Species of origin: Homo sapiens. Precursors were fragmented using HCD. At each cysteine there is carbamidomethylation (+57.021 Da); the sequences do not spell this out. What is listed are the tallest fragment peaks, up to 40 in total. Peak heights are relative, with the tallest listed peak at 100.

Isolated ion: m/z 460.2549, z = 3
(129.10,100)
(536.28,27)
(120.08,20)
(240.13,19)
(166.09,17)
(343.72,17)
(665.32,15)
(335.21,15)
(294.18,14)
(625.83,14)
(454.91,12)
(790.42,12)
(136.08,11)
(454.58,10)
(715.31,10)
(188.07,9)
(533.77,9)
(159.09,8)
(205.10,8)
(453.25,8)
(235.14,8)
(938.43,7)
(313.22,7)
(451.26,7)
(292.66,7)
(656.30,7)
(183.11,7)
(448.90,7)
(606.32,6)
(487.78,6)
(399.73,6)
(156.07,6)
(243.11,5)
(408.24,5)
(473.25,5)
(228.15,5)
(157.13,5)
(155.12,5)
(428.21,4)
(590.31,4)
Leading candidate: KAIKCIEGGQKF
Conf.: 99%
Modifications: only the fixed ones; Calculated monoisotopic mass: 1377.7439 Da; Error: -0.7 ppm; Intensity explained: 42%; From protein: Pleckstrin (PLEK, P08567); Protein positions: 98-109; Protein's organism: Homo sapiens; Residues whose order the peaks leave open: C5-I6, G9-Q10
Matched peaks: {"536.28": "y5", "120.08": "imm F", "240.13": "y4++", "166.09": "y1", "665.32": "y6", "294.18": "y2", "625.83": "y11++", "454.91": "parent-NH3+++ isotope", "454.58": "parent-NH3+++", "533.77": "y9++", "938.43": "y8", "313.22": "b3", "292.66": "b5-NH3++", "183.11": "b2-NH3", "243.11": "int GGQ", "473.25": "int AIKC", "590.31": "y10++"}